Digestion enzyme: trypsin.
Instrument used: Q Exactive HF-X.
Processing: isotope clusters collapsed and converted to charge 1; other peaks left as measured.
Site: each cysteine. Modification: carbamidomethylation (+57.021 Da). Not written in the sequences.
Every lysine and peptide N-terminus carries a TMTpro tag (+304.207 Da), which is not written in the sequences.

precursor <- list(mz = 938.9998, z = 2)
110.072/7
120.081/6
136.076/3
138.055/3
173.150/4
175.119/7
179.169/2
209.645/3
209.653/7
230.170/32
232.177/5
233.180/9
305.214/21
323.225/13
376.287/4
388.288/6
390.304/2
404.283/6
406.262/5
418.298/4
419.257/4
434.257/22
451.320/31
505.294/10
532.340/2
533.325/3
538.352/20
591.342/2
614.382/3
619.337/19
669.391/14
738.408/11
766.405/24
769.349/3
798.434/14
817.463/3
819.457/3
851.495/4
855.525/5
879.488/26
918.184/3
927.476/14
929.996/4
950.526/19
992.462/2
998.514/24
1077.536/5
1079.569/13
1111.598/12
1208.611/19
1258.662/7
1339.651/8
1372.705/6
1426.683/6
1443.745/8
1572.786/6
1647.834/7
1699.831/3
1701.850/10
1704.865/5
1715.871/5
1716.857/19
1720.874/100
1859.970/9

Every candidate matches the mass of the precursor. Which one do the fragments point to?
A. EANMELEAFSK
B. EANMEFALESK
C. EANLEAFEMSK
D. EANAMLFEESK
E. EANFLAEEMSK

Final answer: E, EANFLAEEMSK. Looking at matched b and y ions, we get 10 for A, 10 for B, 14 for C, 10 for D and 20 for E.

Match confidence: 99%
Assignments: 120.08: imm F; 305.21: tag ion; 406.26: a1; 434.26: b1; 451.32: y1; 505.29: b2; 538.35: y2; 591.34: a3; 619.34: b3; 669.39: y3; 738.41: a4; 766.41: b4; 798.43: y4; 851.50: a5; 879.49: b5; 927.48: y5; 930.00: precursor-18^2+; 950.53: b6; 998.51: y6; 1079.57: b7; 1111.60: y7; 1208.61: b8; 1258.66: y8; 1339.65: b9; 1372.71: y9; 1426.68: b10; 1443.75: y10